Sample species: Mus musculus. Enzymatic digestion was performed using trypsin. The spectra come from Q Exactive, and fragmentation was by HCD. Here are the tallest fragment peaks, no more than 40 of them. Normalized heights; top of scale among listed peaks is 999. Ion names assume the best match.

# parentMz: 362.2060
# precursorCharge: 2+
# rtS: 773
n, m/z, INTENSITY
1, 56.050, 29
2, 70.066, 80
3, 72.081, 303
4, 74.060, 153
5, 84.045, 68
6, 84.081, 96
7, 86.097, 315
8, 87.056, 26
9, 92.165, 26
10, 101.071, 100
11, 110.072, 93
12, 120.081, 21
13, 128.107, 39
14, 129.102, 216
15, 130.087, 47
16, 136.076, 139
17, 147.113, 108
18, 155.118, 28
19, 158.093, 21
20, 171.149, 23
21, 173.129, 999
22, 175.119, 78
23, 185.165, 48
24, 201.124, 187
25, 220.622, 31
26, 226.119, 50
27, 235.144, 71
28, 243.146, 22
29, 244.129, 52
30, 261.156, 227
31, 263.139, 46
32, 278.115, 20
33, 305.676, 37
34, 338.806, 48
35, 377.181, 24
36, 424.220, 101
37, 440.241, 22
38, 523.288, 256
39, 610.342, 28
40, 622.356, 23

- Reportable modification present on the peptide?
  No modification to report.

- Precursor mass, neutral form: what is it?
  (m/z − 1.00728) × 2 = 722.397 Da.

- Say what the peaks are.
  y1 = 147.113 | y3 = 261.156 | y4 = 424.220 | y5 = 523.288 | y6 = 622.356 | b2 = 201.124 | y1-H2O = 129.102 | y1-NH3 = 130.087 | y3-H2O = 243.146 | y3-NH3 = 244.129 | a1 = 74.060 | a2 = 173.129 | int(VY-CO) = 235.144 | int(VY) = 263.139 | int(YGG) = 278.115 | int(VYGG) = 377.181 | imm V = 72.081 | imm K-NH3 = 84.081 | imm Y = 136.076

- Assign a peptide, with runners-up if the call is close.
  TVVYGGK (99%)

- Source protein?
  Alpha-aminoadipic semialdehyde dehydrogenase (Aldh7a1, Q9DBF1), residues 394 to 400.